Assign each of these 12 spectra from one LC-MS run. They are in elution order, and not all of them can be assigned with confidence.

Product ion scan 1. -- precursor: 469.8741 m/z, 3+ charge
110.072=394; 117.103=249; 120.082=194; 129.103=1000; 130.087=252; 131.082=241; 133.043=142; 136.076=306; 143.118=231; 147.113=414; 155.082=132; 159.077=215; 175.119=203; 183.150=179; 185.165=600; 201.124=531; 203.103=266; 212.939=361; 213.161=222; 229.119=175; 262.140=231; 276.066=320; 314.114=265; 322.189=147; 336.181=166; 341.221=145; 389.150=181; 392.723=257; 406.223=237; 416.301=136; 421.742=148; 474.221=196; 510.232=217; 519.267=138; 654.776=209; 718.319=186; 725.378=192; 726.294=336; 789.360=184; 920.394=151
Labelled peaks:
y6: 718.319
y7 +A: 789.360
y8 +M: 920.394
y11^2 +C(cam)DL: 654.776
immonium H: 110.072
immonium C(cam): 133.043
Candidates:
1) VC(cam)DLMAHM(ox)ASKE - 0.90
Mods: carbamidomethylation on C2 and oxidation on M8; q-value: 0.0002; Protein match: Glyceraldehyde-3-phosphate dehydrogenase (gapdh, Q5XJ10); Neutral mass: 1406.600 Da

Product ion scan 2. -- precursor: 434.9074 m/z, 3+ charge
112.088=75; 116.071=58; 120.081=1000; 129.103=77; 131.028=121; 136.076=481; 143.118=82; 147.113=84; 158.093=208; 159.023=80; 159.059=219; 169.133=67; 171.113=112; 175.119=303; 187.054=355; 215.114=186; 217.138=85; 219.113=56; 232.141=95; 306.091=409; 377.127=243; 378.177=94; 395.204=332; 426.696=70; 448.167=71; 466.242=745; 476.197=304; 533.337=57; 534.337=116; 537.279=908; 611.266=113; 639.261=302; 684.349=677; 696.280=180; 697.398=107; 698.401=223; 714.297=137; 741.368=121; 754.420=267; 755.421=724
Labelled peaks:
y1 +K: 147.113
y1-H2O: 129.103
a2: 217.138
Candidates:
1) IMLADKDQQLK - 0.60
2) none of these - 0.40
Neutral mass: 1301.700 Da

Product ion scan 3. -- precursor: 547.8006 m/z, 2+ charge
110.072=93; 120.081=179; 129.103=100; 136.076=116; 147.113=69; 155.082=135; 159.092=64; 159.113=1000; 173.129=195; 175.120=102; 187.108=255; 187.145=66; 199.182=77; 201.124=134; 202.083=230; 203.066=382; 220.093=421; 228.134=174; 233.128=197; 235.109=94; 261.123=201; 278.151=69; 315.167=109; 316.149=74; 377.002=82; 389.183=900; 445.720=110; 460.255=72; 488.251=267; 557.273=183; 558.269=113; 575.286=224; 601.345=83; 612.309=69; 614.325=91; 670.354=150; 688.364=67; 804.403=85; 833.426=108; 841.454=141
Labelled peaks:
y1 +R: 175.120
y5: 614.325
y7 +NL: 841.454
b2 +GP: 155.082
Candidates:
1) GPVNLNDIPR - 0.90
Mods: none; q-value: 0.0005; Protein match: Lactase (LOC559107, F1Q8B5); Neutral mass: 1093.587 Da

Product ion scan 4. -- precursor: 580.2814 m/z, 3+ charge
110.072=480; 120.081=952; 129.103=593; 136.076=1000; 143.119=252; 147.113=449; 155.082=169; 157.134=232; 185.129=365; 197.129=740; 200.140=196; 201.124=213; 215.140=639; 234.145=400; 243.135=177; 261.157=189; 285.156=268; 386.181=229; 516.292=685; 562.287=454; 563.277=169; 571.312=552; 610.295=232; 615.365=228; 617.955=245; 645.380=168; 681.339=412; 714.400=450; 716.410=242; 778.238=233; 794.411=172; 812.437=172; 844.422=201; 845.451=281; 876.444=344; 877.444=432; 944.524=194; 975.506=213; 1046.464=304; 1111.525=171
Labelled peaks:
y1 +K: 147.113
y2 +S: 234.145
y5 +NDV: 562.287
y10: 1111.525
b2 +EI: 243.135
y1-H2O: 129.103
b5-H2O: 610.295
b6-H2O: 681.339
b9-H2O: 1046.464
a2: 215.140
internal-TFH: 386.181
immonium H: 110.072
immonium F: 120.081
immonium Y: 136.076
Candidates:
1) EITFHAYSDLNDVSK - 0.90
Mods: none; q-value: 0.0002; Protein match: pancreatic elastase (cela1.5, Q6DHC9); Neutral mass: 1737.822 Da

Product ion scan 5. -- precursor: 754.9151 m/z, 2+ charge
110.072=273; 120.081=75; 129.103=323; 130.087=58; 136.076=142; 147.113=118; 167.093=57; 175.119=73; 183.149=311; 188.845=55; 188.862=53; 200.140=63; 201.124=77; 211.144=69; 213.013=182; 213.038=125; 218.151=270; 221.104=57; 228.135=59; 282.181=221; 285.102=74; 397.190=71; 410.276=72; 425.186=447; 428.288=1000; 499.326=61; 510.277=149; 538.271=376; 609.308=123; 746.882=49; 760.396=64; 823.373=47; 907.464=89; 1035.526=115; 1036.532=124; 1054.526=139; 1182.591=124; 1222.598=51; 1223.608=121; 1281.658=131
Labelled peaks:
y1 +R: 175.119
y6: 760.396
y7 +F: 907.464
y8 +F: 1054.526
y9 +Q: 1182.591
y10 +V: 1281.658
b2-NH3: 211.144
immonium F: 120.081
Candidates:
1) KVVQFFNTLQER - 0.90
Mods: none; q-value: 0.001; Protein match: RNA cytidine acetyltransferase isoform X1 (nat10, A0AC58HSX0); Neutral mass: 1507.816 Da

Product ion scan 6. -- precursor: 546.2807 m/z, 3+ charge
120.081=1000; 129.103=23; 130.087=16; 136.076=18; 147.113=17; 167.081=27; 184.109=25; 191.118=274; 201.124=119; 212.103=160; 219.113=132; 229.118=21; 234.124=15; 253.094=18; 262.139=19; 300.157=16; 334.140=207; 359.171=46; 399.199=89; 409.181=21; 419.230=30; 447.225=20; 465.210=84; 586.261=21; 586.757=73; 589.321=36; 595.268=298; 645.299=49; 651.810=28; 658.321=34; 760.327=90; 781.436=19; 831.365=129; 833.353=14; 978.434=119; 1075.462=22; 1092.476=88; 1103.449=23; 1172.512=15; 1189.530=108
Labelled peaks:
y7: 781.436
y11^2: 589.321
Candidates:
1) SDIGSPEGIAIDHLGR - 0.60
2) none of these - 0.40
Neutral mass: 1635.820 Da

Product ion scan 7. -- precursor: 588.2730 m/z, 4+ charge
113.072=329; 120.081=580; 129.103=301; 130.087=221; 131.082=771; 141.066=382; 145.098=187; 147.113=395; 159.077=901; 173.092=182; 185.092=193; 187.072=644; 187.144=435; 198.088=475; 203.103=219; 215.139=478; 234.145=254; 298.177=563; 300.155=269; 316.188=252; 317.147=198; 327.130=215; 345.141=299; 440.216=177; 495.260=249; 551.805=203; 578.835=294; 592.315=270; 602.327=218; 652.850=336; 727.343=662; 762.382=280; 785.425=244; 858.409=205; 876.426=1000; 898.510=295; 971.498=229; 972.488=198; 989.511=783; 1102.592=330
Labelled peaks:
y1 +K: 147.113
y2 +S: 234.145
b2 +AT: 173.092
y1-H2O: 129.103
y1-NH3: 130.087
y9-CH4SO: 971.498
a2: 145.098
immonium F: 120.081
Candidates:
1) ATFSISHTEEDPFM(ox)AIHADSK - 0.60
2) none of these - 0.40
Neutral mass: 2349.063 Da

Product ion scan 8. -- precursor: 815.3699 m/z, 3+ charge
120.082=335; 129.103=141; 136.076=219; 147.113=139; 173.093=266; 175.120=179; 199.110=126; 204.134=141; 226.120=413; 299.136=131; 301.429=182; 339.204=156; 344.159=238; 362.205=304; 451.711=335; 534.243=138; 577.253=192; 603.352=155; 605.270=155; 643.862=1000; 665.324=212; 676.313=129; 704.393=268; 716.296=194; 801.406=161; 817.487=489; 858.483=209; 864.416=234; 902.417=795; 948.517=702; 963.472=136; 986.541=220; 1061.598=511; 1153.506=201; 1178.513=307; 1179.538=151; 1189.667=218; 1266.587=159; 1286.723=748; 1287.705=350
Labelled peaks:
y1 +K: 147.113
y4 +EEE: 534.243
y5 +A: 605.270
y6 +A: 676.313
y8 +PE: 902.417
y8^2: 451.711
y10 +FE: 1178.513
b7: 864.416
b9 +C(cam)E: 1153.506
b9^2: 577.253
b10 +I: 1266.587
y1-H2O: 129.103
immonium F: 120.082
Candidates:
1) EEHLNIQC(cam)EIFEPEAAEEEK - 0.90
Mods: carbamidomethylation on C8; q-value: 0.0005; Protein match: Fetuin B (fetub, E7FE90); Neutral mass: 2443.088 Da

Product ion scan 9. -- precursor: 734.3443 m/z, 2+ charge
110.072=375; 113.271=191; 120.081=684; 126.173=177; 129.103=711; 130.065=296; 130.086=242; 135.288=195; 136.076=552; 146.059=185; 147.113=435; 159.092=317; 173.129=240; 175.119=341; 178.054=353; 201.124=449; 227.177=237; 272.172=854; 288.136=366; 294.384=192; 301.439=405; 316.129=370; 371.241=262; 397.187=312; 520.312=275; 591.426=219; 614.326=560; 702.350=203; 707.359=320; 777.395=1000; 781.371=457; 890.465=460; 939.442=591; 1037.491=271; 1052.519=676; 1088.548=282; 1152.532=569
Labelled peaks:
y1 +R: 175.119
y2 +P: 272.172
y3 +V: 371.241
y5 +NE: 614.326
y6 +Y: 777.395
y7 +L: 890.465
y8 +M(ox): 1037.491
y9 +D: 1152.532
immonium Y: 136.076
Candidates:
1) DSLDM(ox)LYNEVPR - 0.99
Mods: oxidation on M5; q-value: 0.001; Protein match: Phospholipase B1, membrane-associated isoform X1 (plb1, A0AC58HRP9); Neutral mass: 1466.674 Da

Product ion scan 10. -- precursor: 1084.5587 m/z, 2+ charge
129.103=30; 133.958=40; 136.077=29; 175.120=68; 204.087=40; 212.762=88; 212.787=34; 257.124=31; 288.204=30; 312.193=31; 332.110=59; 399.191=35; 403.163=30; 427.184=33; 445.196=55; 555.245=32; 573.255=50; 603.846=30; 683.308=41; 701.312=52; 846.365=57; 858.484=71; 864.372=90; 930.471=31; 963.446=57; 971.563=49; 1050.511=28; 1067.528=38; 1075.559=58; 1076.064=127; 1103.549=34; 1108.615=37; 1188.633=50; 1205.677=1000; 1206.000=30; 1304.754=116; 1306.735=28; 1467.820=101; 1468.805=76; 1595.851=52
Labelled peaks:
y1 +R: 175.120
y2 +L: 288.204
y7: 858.484
y8 +L: 971.563
y9 +H: 1108.615
y10 +P: 1205.677
y11 +V: 1304.754
y12 +Y: 1467.820
y13 +Q: 1595.851
b3 +ESD: 332.110
b4 +L: 445.196
b5 +Q: 573.255
b6 +Q: 701.312
b7 +Y: 864.372
b8 +V: 963.446
b4-H2O: 427.184
b5-H2O: 555.245
b6-H2O: 683.308
b7-H2O: 846.365
precursor-H2O^2: 1075.559
precursor-NH3^2: 1076.064
internal-QQ: 257.124
immonium Y: 136.077
Candidates:
1) ESDLQQYVPHLQNNTILR - 0.99
Mods: none; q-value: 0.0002; Neutral mass: 2167.103 Da

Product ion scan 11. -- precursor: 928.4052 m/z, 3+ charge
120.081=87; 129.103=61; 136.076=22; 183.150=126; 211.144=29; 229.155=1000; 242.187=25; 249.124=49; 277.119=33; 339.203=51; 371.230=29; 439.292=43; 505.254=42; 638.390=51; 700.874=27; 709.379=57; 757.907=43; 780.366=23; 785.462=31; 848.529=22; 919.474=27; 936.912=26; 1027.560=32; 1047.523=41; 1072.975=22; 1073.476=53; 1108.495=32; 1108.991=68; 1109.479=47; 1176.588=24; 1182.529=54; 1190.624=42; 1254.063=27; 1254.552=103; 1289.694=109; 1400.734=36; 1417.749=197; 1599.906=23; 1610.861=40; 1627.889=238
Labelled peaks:
y4: 505.254
y17^2: 1072.975
y18^2 +A: 1108.495
y21^2 +GSF: 1254.063
b2 +FE: 277.119
b18-H2O^2: 1073.476
a2: 249.124
immonium F: 120.081
immonium Y: 136.076
y18^2 iso1: 1108.991
Candidates:
1) FEGSFAC(cam)IC(cam)RPGLFYDENDGC(cam)IR - 0.60
2) none of these - 0.40
Neutral mass: 2782.194 Da

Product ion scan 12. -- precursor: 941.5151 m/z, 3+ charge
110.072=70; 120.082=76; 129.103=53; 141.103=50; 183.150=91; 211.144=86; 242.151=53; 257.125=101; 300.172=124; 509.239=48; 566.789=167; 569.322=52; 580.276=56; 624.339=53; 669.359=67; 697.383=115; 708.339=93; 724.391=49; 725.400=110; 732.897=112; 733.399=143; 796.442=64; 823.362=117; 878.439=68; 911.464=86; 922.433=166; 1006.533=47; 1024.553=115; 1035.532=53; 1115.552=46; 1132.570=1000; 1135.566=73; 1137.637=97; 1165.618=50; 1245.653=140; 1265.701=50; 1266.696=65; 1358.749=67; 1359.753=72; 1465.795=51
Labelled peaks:
y4: 509.239
y5 +A: 580.276
y6 +Q: 708.339
y7 +D: 823.362
y8 +V: 922.433
y9 +I: 1035.532
y10 +P: 1132.570
y10^2: 566.789
y11 +L: 1245.653
y12 +L: 1358.749
b2 +LW: 300.172
b7: 725.400
b8 +A: 796.442
b9 +D: 911.464
b10 +I: 1024.553
b11 +L: 1137.637
b12 +Q: 1265.701
y1-H2O: 129.103
y10-NH3: 1115.552
b10-H2O: 1006.533
internal-PI-CO: 183.150
internal-PI: 211.144
internal-LQ: 242.151
internal-QQ: 257.125
internal-PIVDQA: 624.339
b12 iso1: 1266.696
y12 iso1: 1359.753
Candidates:
1) LWTGGPIADILQQALLPIVDQATC(cam)TK - 0.90
Mods: carbamidomethylation on C24; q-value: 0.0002; Protein match: pancreatic elastase II (ela2, F1Q5I4); Neutral mass: 2821.523 Da

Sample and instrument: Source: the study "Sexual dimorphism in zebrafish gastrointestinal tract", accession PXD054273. Taxonomy: Danio rerio. The sample: material: gastrointestinal tract. Proteins were digested with trypsin. Spectra from Q Exactive HF, fragmentation method HCD.